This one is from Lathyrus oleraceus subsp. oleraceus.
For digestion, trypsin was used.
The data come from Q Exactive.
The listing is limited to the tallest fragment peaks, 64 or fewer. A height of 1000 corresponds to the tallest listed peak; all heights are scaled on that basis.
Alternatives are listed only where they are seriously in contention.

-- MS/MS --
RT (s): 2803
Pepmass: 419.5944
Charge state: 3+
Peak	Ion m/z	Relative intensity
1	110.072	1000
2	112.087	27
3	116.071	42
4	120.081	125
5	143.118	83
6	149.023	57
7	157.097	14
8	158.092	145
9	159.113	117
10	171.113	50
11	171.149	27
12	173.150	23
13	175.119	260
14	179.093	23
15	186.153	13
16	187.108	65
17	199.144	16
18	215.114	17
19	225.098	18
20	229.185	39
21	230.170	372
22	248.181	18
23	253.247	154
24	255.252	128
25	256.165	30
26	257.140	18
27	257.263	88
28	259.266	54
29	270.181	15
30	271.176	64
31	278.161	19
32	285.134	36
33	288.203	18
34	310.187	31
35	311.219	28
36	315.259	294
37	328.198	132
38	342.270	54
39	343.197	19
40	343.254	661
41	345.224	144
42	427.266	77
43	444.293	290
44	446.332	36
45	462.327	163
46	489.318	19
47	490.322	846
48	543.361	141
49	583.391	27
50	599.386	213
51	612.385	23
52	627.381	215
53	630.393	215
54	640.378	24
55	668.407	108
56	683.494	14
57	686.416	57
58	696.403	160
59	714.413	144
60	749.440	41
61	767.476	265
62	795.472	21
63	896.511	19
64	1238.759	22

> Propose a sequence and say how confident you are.
  (+229.16)-IFHSVVGLR (confidence 0.99)

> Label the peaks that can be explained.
{"immonium H": 110.072, "immonium R-NH3": 112.087, "immonium F": 120.081, "internal GL-CO": 143.118, "internal VG": 157.097, "y1-NH3": 158.092, "internal SV-CO": 159.113, "internal GL": 171.113, "internal VV-CO": 171.149, "y1": 175.119, "internal SV": 187.108, "internal VV": 199.144, "internal HS": 225.098, "whole tag": 230.170, "internal VVG": 256.165, "internal FH-CO": 257.140, "internal VGL": 270.181, "y2-NH3": 271.176, "internal FH": 285.134, "y2": 288.203, "a1": 315.259, "y3-NH3": 328.198, "internal SVVG": 343.197, "b1": 343.254, "y3": 345.224, "y4-NH3": 427.266, "y4": 444.293, "a2": 462.327, "b2": 490.322, "y5": 543.361, "a3": 599.386, "y6-H2O": 612.385, "b3": 627.381, "y6": 630.393, "a4": 686.416, "b4-H2O": 696.403, "b4": 714.413, "y7-H2O": 749.440, "b5-H2O": 795.472, "y8-H2O": 896.511}

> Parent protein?
Glucose-1-phosphate adenylyltransferase (agpS2, Q43816, Pisum sativum), residues 400 to 408; it is shared, with other genes numbering 1.

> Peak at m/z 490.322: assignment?
m/z 490.322 is identified as b2, representing the first 2 residues (IF), charge 1+.

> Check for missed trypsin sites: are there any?
Zero.